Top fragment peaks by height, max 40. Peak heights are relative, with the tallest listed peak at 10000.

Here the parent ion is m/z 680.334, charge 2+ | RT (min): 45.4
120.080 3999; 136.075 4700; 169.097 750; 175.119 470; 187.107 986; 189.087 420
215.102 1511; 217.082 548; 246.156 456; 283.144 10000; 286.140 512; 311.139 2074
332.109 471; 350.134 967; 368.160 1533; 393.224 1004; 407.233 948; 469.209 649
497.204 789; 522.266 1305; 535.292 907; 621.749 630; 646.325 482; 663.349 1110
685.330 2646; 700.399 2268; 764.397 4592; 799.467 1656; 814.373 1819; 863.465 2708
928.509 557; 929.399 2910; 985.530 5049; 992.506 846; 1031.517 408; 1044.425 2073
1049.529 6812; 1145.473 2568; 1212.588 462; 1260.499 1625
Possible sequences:
* FYGEVTQQM[+15.9949]LK	0.99
Modifications: oxidation on M9; Theoretical neutral mass: 1358.6540 Da; Explained intensity: 71%; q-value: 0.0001; Neutral mass: 1358.653 Da
Assignments:
120.080 3999 "imm(F)"; 136.075 4700 "imm(Y)"; 169.097 750 "none"; 175.119 470 "none"; 187.107 986 "none"; 189.087 420 "none"
215.102 1511 "none"; 217.082 548 "none"; 246.156 456 "none"; 283.144 10000 "a(2)+"; 286.140 512 "int GEV"; 311.139 2074 "b(2)+"
332.109 471 "none"; 350.134 967 "int YGE"; 368.160 1533 "b(3)+"; 393.224 1004 "none"; 407.233 948 "y(3)+"; 469.209 649 "a(4)+"
497.204 789 "b(4)+"; 522.266 1305 "none"; 535.292 907 "y(4)+"; 621.749 630 "none"; 646.325 482 "y(5)-NH3+"; 663.349 1110 "y(5)+"
685.330 2646 "none"; 700.399 2268 "y(6)-CH4SO+"; 764.397 4592 "y(6)+"; 799.467 1656 "y(7)-CH4SO+"; 814.373 1819 "none"; 863.465 2708 "y(7)+"
928.509 557 "y(8)-CH4SO+"; 929.399 2910 "none"; 985.530 5049 "y(9)-CH4SO+"; 992.506 846 "y(8)+"; 1031.517 408 "y(9)-H2O+"; 1044.425 2073 "none"
1049.529 6812 "y(9)+"; 1145.473 2568 "none"; 1212.588 462 "y(10)+"; 1260.499 1625 "none"
Probable co-eluting peptide: VDTDDEYEFAR [z=2] - 175.12 = y(1)+ | 215.10 = b(2)+ | 246.16 = y(2)+ | 393.22 = y(3)+ | 522.27 = y(4)+ | 685.33 = y(5)+ | 814.37 = y(6)+ | 929.40 = y(7)+ | 1044.43 = y(8)+ | 1145.47 = y(9)+ | 1260.50 = y(10)+

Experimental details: Origin (species): Lathyrus oleraceus. Sample conditions: material: chloroplast membrane fraction; extract: sucrose gradient membrane fraction, in-gel tryptic digest. The digesting enzyme was trypsin. The data come from Orbitrap Eclipse.